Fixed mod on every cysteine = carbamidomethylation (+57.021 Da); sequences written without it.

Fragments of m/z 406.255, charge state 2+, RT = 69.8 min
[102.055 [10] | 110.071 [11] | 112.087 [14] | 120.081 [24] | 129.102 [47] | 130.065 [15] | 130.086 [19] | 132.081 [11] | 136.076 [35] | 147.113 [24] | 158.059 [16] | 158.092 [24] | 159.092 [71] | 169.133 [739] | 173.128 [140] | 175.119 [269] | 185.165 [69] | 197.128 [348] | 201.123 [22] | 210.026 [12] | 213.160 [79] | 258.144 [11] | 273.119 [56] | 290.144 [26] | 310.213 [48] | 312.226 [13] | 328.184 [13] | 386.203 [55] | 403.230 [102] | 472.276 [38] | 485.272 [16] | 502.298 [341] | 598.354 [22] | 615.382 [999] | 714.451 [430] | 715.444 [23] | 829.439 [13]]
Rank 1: PVIVIDR
ID confidence: 99%
PTMs: none
Theoretical neutral mass: 810.4963 Da
Intensity explained: 87%
Bond coverage: 6 of 6
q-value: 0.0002
Protein match: Mitochondrial escape protein 2 (YME2, P32843)
Species: Saccharomyces cerevisiae
Residues the ladder does not order: none
Ion assignments: 112.087 -> immonium R-NH3, 158.092 -> y1-NH3, 169.133 -> a2, 175.119 -> y1, 185.165 -> VI-CO internal, 197.128 -> b2, 213.160 -> VI internal, 273.119 -> y2-NH3, 290.144 -> y2, 310.213 -> b3, 312.226 -> VIV internal, 386.203 -> y3-NH3, 403.230 -> y3, 485.272 -> y4-NH3, 502.298 -> y4, 598.354 -> y5-NH3, 615.382 -> y5, 714.451 -> y6

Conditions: Source species: Saccharomyces cerevisiae. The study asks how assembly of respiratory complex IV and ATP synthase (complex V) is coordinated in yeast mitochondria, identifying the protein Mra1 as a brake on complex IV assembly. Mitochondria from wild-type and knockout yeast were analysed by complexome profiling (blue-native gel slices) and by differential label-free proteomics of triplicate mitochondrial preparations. Experimental condition: material: mitochondria. Peptides were generated by digestion with trypsin. The instrument used was Orbitrap Exploris 480.